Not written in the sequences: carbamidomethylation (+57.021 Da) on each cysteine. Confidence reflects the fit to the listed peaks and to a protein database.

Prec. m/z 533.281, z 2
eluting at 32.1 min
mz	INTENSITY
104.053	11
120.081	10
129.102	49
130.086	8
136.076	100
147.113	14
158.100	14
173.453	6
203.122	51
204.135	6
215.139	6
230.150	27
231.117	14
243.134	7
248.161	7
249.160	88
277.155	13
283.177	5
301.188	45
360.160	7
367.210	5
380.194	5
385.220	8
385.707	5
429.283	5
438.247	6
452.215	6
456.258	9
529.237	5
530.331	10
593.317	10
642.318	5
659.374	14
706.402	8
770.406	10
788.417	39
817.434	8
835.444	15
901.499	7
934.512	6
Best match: MVELHAHTK (confidence 0.99)
Elemental formula: C46H76N14O13S; Calculated mass: 1064.5437 Da; Bond coverage: 8 of 8; From protein: DNA polymerase III PolC-type (polC, D5RFY0); Protein positions: 335-343; Taxon: Fusobacterium nucleatum; Measured neutral mass: 1064.547 Da
Labelled peaks: 104.053 -> immonium M, 129.102 -> y1-H2O, 130.086 -> y1-NH3, 147.113 -> y1, 203.122 -> a2, 230.150 -> y2-H2O, 231.117 -> b2, 248.161 -> y2, 360.160 -> b3, 367.210 -> y3-H2O, 380.194 -> ELH internal, 385.220 -> y3, 438.247 -> y4-H2O, 456.258 -> y4, 593.317 -> y5, 706.402 -> y6, 817.434 -> y7-H2O, 835.444 -> y7, 934.512 -> y8
Likely also present: YLEETKPGK (2+, m/z 532.78): 204.135 -> y2, 277.155 -> b2, 301.188 -> y3, 429.283 -> y4, 530.331 -> y5, 659.374 -> y6, 788.417 -> y7, 901.499 -> y8

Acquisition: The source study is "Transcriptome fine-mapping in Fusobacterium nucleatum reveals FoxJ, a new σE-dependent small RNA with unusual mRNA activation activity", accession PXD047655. Sampled organism(s): Fusobacterium nucleatum subsp. nucleatum ATCC 23726. Recorded for this sample: strain: ATCC 23726; material: cells; genome: NZ_CP028109.1. Protease for the digest: trypsin. Instrument used: Orbitrap Fusion. Fragmentation used: HCD.